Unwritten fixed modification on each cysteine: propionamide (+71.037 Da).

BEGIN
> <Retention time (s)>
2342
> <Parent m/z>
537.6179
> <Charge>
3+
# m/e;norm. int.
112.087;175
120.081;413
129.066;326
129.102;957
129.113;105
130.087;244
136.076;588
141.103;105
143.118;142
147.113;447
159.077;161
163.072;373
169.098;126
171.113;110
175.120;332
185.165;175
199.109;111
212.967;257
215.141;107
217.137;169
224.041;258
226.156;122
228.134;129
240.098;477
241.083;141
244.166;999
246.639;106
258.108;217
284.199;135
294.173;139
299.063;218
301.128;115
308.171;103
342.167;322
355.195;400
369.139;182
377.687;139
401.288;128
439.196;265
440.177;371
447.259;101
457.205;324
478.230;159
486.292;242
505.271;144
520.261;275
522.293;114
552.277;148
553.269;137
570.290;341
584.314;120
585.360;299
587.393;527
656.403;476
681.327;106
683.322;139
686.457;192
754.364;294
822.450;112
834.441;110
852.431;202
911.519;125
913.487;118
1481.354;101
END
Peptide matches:
#1 QQEALQEQAVLEPK (prob. 0.98)
Precursor mass error: +0.4 ppm | Matched intensity: 44% | Source protein: CDK5 regulatory subunit associated protein 3 (CDK5RAP3, Q0VCV3) | Residues: 457-470
Fragment annotation:
y1-H2O	129.102
y1-NH3	130.087
y1	147.113
y2-H2O	226.156
b2-NH3	240.098
y2	244.166
int(AVL)	284.199
y3-H2O	355.195
b3-NH3	369.139
b4-H2O	439.196
b4-NH3	440.177
b4	457.205
y4	486.292
b5-H2O	552.277
b5-NH3	553.269
b5	570.290
y5	585.360
y6	656.403
b6-NH3	681.327

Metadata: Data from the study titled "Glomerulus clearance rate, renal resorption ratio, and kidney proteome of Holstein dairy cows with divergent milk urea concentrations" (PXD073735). The sample analysed here came from Bos taurus. Sample details: strain: German Holstein; material: kidney cortex and medulla; medium: total mixed ration, 15% crude protein. For digestion, trypsin was used. Which instrument? Q Exactive HF.